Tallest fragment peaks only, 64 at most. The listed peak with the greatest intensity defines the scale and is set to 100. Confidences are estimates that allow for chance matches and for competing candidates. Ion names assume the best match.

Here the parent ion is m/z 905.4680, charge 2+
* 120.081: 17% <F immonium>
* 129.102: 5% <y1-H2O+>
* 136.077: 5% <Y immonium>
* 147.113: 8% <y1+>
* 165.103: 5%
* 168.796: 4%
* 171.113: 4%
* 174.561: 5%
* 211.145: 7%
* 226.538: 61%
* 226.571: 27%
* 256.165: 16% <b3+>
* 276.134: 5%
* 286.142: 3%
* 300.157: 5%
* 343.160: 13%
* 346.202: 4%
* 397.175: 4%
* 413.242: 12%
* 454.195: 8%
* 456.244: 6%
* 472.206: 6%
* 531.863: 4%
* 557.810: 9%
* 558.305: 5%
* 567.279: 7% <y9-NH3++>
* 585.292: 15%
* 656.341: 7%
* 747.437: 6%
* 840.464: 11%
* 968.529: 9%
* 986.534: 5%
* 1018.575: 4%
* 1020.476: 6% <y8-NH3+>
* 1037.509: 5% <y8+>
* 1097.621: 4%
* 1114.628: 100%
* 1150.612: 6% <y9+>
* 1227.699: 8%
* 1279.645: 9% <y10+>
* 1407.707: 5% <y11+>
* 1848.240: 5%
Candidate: AALFQELQEEDLYIK (confidence 90%)
Modifications: none; Calculated mass: 1808.9196 Da; Backbone bonds with an ion: 6 of 14; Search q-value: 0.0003; Measured neutral mass: 1808.921 Da

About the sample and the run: Sample: Fomitopsis pinicola. Protease for the digest: trypsin. The peptides were measured on Orbitrap Exploris 480.